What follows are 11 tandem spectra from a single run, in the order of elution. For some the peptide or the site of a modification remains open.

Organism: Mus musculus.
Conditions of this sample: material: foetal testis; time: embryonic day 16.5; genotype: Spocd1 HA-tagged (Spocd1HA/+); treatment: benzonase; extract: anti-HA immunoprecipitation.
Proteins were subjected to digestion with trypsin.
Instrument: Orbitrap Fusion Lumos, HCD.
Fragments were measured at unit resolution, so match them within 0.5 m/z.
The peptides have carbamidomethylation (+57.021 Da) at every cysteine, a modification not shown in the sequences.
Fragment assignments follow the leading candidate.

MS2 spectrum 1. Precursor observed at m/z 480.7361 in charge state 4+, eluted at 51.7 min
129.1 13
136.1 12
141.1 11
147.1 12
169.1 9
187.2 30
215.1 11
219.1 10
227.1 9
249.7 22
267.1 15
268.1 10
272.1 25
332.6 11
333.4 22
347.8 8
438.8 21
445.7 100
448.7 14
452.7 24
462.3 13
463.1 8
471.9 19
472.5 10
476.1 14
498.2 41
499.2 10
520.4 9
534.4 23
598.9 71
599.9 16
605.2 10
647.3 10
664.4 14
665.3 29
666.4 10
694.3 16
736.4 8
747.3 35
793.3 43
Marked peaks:
147.1	y1 +K
462.3	y4 +NNS
747.3	y7 +PTS
227.1	b2 +LI
665.3	b6
129.1	y1-H2O
647.3	b6-H2O
136.1	imm Y
666.4	b6 isotope
Possible peptides:
1. LIYSTSLTM[Oxidation]FPTSNNSK, probability 40%

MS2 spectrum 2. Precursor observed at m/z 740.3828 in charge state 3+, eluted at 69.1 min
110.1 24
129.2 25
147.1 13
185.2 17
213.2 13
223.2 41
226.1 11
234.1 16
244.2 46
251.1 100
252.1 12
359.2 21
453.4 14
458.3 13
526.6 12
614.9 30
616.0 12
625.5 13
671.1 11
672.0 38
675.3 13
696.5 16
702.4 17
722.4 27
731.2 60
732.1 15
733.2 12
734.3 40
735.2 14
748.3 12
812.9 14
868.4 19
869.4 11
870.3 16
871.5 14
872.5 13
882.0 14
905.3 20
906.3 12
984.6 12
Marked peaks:
147.1	y1 +K
244.2	y2 +P
458.3	y4 +LT
870.3	y7 +HCD
812.9	y14++
984.6	y17++ +TNK
702.4	y18+++ +H
251.1	b2 +LH
675.3	b12++
625.5	b16+++
129.2	y1-H2O
226.1	y2-H2O
748.3	b7-H2O
223.2	a2
734.3	precursor-H2O+++
110.1	imm H
Possible peptides:
1. LHTNKGDLNLELHCDLTPK via the M+1 peak, probability 90%

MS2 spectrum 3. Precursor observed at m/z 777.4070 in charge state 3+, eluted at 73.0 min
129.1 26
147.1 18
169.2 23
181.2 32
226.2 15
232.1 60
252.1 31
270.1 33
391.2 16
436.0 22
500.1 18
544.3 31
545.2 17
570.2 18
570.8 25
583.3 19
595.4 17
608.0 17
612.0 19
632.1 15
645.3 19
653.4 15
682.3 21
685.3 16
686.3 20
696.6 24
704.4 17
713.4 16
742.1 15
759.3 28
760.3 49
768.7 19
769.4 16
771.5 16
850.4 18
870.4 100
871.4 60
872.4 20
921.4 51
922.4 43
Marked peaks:
147.1	y1 +K
544.3	y5
645.3	y6 +T
870.4	y8 +PQ
570.2	y11++ +PTA
682.3	b7
850.4	b9 +PA
921.4	b10 +A
612.0	y12-H2O++
871.4	y8 isotope
Possible peptides:
1. VPSAPTEPAAPATPTAPQTPTAQK via the M+1 peak, probability 90%

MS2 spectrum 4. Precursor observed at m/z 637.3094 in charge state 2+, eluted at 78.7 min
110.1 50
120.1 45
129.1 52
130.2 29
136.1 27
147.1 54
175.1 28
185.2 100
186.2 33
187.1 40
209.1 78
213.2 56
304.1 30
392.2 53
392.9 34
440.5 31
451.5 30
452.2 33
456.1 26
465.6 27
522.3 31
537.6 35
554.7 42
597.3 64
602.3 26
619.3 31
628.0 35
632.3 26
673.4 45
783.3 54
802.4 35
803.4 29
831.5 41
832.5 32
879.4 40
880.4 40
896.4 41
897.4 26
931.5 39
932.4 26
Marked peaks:
147.1	y1 +K
209.1	b2 +HA
597.3	b5 +LCD
896.4	b8 +IAD
129.1	y1-H2O
304.1	b3-H2O
628.0	precursor-H2O++
897.4	b8 isotope
Possible peptides:
1. HALCDIADMVK via the M+1 peak, probability 85%

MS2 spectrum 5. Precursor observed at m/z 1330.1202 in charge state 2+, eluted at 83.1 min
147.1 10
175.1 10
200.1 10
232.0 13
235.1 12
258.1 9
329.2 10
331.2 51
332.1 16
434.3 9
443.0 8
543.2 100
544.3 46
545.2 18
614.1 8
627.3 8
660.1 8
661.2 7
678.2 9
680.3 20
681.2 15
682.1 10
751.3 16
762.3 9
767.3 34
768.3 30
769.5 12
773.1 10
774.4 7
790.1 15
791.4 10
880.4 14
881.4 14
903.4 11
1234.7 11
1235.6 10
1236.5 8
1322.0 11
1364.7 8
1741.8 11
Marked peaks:
175.1	y1 +R
232.0	y2 +G
331.2	y3 +V
543.2	y5 +PD
680.3	y6 +H
767.3	y7 +S
880.4	y8 +I
1234.7	y11 +PQE
235.1	b2 +YA
434.3	b4 +AQ
678.2	b6 +EN[Deamidated]
791.4	b7 +L
660.1	b6-H2O
774.4	b7-NH3
903.4	b8-NH3
544.3	y5 isotope
1235.6	y11 isotope
Possible peptides:
1. YAAQEN[Deamidated]LEYNVEPQEISHPDVGR, probability 95%

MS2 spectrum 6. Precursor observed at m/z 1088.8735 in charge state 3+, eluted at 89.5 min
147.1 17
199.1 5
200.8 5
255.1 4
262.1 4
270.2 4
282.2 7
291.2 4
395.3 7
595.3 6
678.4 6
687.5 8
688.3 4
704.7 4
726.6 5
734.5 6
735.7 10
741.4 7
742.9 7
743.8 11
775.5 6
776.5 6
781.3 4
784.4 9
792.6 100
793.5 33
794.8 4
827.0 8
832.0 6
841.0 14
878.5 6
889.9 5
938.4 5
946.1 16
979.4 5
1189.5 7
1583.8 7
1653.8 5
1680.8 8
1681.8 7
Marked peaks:
262.1	y2 +SR
878.5	y8
979.4	y9 +T
1189.5	y11 +PL
595.3	y11++
743.8	y14++ +PSL
1583.8	y15 +P
792.6	y15++
946.1	y18++ +PPL
199.1	b2 +TP
270.2	b3 +A
687.5	b14++
735.7	b15++ +P
784.4	b16++ +P
1680.8	b17 +L
841.0	b17++
938.4	b19++ +PP
775.5	b16-H2O++
832.0	b17-H2O++
1681.8	b17 isotope
Possible peptides:
1. TPASSSETARPSNSPPLPPSLPLTGTAEEESR via the M+1 peak, probability 90%

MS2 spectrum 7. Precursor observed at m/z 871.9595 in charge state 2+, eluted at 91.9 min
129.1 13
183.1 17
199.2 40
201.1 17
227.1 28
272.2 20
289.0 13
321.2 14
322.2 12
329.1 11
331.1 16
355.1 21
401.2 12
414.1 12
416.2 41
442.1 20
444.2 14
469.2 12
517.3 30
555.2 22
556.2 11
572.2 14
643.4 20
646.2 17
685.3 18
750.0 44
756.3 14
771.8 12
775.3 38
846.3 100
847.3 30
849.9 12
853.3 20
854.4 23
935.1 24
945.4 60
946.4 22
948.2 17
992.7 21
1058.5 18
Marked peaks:
416.2	y4
517.3	y5 +T
646.2	y6 +E
775.3	y7 +E
846.3	y8 +A
945.4	y9 +V
1058.5	y10 +L
227.1	b2 +LI
355.1	b3 +Q
572.2	b5 +CG
685.3	b6 +L
750.0	y14-H2O++
555.2	b5-NH3
199.2	a2
847.3	y8 isotope
946.4	y9 isotope
Possible peptides:
1. LIQCGLLVAEETPGSR, probability 99%

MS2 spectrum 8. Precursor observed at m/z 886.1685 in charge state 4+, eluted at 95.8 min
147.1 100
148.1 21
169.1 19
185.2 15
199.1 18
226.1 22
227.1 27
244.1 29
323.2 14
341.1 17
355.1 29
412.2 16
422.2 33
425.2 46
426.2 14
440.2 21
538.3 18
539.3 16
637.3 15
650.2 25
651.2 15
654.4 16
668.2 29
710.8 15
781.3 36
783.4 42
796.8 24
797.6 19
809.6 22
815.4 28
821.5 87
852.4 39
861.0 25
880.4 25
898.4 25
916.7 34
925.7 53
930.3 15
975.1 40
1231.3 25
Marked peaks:
147.1	y1 +K
654.4	y5
783.4	y6 +E
898.4	y7 +N[Deamidated]
710.8	y12++
796.8	y14++ +GD
861.0	y15++ +Q
925.7	y16++ +E
975.1	y17++ +V
1231.3	y22++
244.1	b2 +EN
341.1	b3 +P
440.2	b4 +V
668.2	b6 +LD
781.3	b7 +I
880.4	b8 +V
637.3	y5-NH3
226.1	b2-H2O
323.2	b3-H2O
422.2	b4-H2O
412.2	a4
852.4	a8
650.2	b6-H2O or y17+++
Possible peptides:
1. ENPVLDIVSNPEQSAVEQGDSNSSFN[Deamidated]EHLKEK, probability 90%
2. ENPVLDIVSNPEQSAVEQGDSN[Deamidated]SSFNEHLKEK, probability 5%
Too few site-determining ions to place the modification firmly.

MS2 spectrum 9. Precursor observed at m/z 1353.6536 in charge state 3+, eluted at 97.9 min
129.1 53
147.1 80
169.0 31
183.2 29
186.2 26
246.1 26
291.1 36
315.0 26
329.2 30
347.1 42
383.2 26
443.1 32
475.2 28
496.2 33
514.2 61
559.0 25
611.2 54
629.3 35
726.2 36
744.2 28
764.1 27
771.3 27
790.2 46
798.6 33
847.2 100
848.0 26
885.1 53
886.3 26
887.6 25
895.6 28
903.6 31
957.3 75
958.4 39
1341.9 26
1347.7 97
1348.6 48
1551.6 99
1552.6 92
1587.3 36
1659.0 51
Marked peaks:
147.1	y1 +K
246.1	y2 +V
790.2	y6
1551.6	y27++
315.0	b4
443.1	b5 +K
514.2	b6 +A
629.3	b7 +D
744.2	b8 +D
957.3	b11 +AAA
129.1	y1-H2O
169.0	b2-H2O
496.2	b6-H2O
611.2	b7-H2O
958.4	b11 isotope
Possible peptides:
1. EGAGKADDAAAPALETQPQGDEEDIASRYPTLWTEQVK via the M+1 peak, probability 75%
2. EGAGKADDAAAPALETQ[Deamidated]PQGDEEDIASRYPTLWTEQVK, probability 5%
Deamidation and a 13C precursor both add about 1 Da.

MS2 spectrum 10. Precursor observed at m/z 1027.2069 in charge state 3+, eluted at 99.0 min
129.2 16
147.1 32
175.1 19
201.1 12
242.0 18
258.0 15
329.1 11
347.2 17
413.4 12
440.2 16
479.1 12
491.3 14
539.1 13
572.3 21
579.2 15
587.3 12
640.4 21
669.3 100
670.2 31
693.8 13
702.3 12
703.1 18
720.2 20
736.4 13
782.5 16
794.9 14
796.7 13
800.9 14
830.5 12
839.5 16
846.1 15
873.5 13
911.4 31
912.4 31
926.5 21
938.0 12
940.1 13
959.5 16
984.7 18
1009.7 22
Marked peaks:
147.1	y1 +K
347.2	y3 +EA
572.3	y5 +PQ
669.3	y6 +P
782.5	y7 +L
839.5	y8 +G
926.5	y9 +S
129.2	y1-H2O
938.0	y18-H2O++
702.3	b7-H2O
175.1	a2
670.2	y6 isotope
Possible peptides:
1. SDPAVLHPGQALPPTTLSLQESGLPPQEAK via the M+1 peak, probability 85%

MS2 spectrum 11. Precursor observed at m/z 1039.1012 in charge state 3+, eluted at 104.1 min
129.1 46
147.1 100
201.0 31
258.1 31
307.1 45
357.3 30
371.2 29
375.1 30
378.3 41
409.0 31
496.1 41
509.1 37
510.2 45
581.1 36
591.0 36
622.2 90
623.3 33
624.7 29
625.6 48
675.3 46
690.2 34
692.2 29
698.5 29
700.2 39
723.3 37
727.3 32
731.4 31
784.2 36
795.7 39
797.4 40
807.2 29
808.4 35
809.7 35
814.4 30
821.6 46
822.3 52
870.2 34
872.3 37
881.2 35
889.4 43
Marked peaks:
147.1	y1 +K
307.1	y2 +C
378.3	y3 +A
509.1	y4 +M
622.2	y5 +L
822.3	y7 +SI
727.3	y14++
807.2	y15++ +C
409.0	b3 +M[Oxidation]TC
496.1	b4 +S
870.2	b7 +LFN
129.1	y1-H2O
623.3	y5 isotope
Possible peptides:
1. M[Oxidation]TCSLFNGGPDSCGCVTSGGTESILMACK via the M+2 peak, probability 90%